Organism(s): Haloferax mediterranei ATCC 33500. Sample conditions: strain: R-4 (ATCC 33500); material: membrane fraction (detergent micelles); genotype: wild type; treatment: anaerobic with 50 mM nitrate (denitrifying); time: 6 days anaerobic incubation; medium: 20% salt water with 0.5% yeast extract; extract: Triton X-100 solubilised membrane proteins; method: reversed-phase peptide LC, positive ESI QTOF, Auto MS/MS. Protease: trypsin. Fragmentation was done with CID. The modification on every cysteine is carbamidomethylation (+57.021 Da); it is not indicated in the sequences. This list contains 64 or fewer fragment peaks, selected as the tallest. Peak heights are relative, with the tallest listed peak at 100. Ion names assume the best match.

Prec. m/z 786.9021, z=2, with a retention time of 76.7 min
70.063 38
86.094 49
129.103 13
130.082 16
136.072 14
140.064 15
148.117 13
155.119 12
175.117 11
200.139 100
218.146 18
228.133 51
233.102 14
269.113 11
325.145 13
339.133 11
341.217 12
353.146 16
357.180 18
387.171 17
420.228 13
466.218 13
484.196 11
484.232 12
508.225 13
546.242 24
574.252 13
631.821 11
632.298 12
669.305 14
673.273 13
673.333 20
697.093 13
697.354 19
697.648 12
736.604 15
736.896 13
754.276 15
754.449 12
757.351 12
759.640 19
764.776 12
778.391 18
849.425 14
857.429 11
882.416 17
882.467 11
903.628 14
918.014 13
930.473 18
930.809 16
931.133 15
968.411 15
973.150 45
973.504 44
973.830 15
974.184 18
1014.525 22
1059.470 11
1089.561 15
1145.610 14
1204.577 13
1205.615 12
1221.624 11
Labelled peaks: y2 +AK (218.146), y4 +AM (420.228), y11 (1089.561), y12 +D (1204.577), b5 (484.232), y1-18 (129.103), y2-18 (200.139), b5-18 (466.218), a3 (228.133), prec-17(2+) (778.391), Imm-P (70.063), Imm-L/I (86.094)
Leading candidate: PASIDSPSALVDAMAK
Match confidence: low, 40%
Measured neutral mass: 1571.790 Da